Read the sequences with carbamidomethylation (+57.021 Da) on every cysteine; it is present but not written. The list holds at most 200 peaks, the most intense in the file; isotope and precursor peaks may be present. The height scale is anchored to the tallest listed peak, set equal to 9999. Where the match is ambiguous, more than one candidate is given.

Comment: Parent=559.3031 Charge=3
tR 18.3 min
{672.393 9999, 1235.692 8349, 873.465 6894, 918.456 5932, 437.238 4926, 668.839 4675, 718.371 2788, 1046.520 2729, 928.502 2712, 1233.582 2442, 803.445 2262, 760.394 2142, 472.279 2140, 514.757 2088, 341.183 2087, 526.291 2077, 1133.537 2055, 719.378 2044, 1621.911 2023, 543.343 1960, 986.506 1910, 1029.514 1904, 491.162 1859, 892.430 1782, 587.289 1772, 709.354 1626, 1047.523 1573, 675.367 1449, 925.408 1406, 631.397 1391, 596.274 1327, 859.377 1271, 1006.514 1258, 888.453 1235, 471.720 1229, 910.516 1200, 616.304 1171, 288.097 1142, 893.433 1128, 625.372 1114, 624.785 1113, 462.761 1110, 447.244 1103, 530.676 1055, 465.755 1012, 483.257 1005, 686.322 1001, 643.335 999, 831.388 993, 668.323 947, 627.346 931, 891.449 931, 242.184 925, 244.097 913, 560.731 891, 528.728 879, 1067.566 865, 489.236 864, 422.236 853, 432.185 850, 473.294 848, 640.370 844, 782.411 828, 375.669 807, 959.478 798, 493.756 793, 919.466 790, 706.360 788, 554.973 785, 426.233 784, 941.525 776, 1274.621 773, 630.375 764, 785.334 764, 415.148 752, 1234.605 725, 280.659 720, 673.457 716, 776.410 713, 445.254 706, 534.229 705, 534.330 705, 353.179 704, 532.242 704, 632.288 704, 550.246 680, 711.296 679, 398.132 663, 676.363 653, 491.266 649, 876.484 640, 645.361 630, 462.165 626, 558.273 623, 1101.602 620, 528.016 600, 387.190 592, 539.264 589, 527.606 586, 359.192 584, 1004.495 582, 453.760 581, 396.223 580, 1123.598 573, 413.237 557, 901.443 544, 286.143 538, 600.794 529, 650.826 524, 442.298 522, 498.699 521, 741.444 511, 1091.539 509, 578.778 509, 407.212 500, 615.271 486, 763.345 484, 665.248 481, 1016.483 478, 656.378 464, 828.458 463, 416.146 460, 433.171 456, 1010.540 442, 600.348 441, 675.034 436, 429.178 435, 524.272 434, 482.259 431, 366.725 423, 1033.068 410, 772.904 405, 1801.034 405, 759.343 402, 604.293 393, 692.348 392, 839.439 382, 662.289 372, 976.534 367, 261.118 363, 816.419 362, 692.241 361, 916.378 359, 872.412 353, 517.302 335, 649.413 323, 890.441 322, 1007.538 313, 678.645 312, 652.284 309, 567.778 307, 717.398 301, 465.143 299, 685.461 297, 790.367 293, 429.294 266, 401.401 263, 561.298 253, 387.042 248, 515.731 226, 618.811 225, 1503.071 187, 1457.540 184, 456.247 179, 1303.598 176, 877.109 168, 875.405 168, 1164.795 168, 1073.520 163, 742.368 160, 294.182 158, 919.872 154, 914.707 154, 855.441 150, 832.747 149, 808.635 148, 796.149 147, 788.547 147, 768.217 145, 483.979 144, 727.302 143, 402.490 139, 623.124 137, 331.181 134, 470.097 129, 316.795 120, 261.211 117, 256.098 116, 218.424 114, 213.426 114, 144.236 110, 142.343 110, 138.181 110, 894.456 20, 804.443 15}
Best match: no reliable match

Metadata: Sample from Homo sapiens. Proteins were subjected to digestion with trypsin. Mass spectrometer: maXis.